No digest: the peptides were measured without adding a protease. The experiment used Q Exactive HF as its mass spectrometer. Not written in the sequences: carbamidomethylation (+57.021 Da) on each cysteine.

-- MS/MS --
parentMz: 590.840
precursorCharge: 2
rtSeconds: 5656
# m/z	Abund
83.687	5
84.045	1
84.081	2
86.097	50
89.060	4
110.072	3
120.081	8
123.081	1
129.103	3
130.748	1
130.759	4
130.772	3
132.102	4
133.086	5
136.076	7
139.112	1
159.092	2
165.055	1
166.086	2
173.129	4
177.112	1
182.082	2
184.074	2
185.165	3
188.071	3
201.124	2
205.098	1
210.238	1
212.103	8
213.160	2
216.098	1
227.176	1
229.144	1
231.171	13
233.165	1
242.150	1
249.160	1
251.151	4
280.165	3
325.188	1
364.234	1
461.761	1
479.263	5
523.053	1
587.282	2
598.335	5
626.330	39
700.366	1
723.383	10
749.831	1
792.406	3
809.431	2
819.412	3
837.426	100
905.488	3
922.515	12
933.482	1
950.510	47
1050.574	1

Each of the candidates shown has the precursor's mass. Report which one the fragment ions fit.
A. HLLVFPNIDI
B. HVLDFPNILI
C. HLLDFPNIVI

C, peptide HLLDFPNIVI. Totals of matched b and y ions: 3 for A, 1 for B and 9 for C.

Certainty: near certain
Peak identities: y_1 = 132.10; y_2 = 231.17; b_2 = 251.15; b_3 = 364.23; b_4 = 479.26; b_5 = 626.33; b_6 = 723.38; b_7 = 837.43; b_8 = 950.51; y_2-18 = 213.16; b_7-18 = 819.41; b_8-17 = 933.48; a_5 = 598.34; a_7 = 809.43; a_8 = 922.52; PN internal = 212.10; LL internal = 227.18; PNI internal = 325.19; imm L/I = 86.10; imm H = 110.07; imm F = 120.08